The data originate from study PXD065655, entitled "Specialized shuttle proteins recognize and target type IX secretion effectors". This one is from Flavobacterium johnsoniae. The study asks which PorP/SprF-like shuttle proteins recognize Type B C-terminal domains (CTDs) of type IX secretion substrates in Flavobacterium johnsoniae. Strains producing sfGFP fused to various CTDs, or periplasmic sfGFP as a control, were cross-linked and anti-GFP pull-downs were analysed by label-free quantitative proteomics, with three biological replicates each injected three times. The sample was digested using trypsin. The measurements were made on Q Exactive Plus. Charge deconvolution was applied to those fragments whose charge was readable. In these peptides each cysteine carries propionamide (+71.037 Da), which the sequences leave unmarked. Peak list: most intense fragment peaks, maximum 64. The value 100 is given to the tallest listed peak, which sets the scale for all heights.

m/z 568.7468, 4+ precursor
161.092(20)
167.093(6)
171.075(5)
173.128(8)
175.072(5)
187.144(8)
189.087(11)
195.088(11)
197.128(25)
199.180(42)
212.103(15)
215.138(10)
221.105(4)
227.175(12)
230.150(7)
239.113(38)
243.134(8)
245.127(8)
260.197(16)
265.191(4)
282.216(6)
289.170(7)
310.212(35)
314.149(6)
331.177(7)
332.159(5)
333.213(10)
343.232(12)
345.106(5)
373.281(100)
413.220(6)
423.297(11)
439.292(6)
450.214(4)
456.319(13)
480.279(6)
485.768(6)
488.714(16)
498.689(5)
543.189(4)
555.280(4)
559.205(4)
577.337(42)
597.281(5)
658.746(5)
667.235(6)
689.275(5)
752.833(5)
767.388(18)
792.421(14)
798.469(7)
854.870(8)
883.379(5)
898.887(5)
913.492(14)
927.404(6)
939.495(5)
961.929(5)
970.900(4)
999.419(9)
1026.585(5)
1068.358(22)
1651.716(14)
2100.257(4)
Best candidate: TSSGSGSGFFDQHFSQPFSVK with a calcium ion in place of two protons (+37.947 Da); the site is not settled
Estimated confidence: strong
Labelled peaks: 333.213: y3, 480.279: y4, 577.337: y5, 289.170: y5²⁺, 792.421: y7, 939.495: y8, 752.833: y12²⁺, 1651.716: y13, 854.870: y14²⁺, 189.087: b2, 1068.358: b11, 667.235: b13²⁺, 171.075: b2-H2O, 161.092: a2, 314.149: int. PFS-H2O, 332.159: int. PFS